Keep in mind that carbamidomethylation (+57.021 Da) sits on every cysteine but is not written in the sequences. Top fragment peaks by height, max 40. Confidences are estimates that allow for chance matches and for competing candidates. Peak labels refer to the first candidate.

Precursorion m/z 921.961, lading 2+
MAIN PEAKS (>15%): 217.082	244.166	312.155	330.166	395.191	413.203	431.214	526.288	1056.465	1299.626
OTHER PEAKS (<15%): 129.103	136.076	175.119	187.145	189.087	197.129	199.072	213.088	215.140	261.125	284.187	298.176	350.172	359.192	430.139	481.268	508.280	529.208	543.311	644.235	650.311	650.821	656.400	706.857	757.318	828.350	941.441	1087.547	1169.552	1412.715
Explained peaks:
- 244.166: y2+ +PK
- 359.192: y3+ +D
- 543.311: y5+ +AI
- 656.400: y6+ +L
- 1087.547: y10+
- 1299.626: y12+ +PD
- 650.311: y12++
- 1412.715: y13+ +L
- 706.857: y13++
- 217.082: b2+ +DT
- 330.166: b3+ +L
- 431.214: b4+ +T
- 129.103: y1-H2O+
- 199.072: b2-H2O+
- 312.155: b3-H2O+
- 413.203: b4-H2O+
- 526.288: b5-H2O+
- 189.087: a2+
- 187.145: internal TL-CO
- 197.129: internal TL-H2O
- 213.088: internal PD
- 215.140: internal TL
- 430.139: internal PDGC
- 529.208: internal PDGCV
- 644.235: internal PDGCVD
Leading candidate: DTLTLPDGCVDLAIDPK (high, 99%)
Theoretical neutral mass: 1841.9081 Da; Share of listed intensity explained: 72%; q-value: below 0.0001; From protein: Lipoprotein (MXAN_5508, Q1D122); Organism: Myxococcus xanthus; Residues whose order the peaks leave open: D1-T2, P6-D7, G8-D11, A13-I14, P16-K17

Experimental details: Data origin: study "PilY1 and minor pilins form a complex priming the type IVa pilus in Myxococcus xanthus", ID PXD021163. This sample is of Myxococcus xanthus DK 1622 origin. Recorded for this sample: strain: DK1622 derivative. Proteins were digested with trypsin. Measurements were performed with Q Exactive as the instrument.